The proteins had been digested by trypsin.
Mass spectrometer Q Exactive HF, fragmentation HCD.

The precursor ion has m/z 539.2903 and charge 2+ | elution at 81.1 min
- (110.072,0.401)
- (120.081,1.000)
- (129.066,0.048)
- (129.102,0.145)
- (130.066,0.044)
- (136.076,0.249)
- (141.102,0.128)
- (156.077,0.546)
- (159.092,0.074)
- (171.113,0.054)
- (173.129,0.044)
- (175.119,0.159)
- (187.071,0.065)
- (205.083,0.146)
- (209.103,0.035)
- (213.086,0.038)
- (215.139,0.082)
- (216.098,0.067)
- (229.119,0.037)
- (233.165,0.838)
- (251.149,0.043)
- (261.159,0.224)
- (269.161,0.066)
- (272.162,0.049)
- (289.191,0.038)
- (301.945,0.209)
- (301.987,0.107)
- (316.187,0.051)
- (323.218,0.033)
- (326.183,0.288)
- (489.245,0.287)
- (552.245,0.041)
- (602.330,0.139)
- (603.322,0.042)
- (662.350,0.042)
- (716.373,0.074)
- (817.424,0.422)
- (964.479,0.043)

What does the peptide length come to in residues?
It contains 9 residues.

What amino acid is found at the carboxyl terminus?
The residue is histidine (H).

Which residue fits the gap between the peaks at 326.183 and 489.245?
Gap 163.062: tyrosine (Y), residue mass 163.063.

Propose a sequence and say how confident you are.
IFTNLYGLH
Estimated probability: 99%

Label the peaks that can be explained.
y1 (156.077), y2 (269.161), y3 (326.183), y4 (489.245), y5 (602.330), y6 (716.373), y7 (817.424), y8 (964.479), b2 (261.159), y2-H2O (251.149), a2 (233.165), GL internal (171.113), TN internal (216.098), imm(H) (110.072), imm(F) (120.081), imm(Y) (136.076)

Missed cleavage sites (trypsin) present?
None.

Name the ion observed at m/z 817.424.
The identity of the m/z 817.424 peak is y7: the last 7 residues (TNLYGLH), charge 1+.

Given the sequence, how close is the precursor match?
The m/z should be 539.2900 in theory, so the error is +0.5 ppm.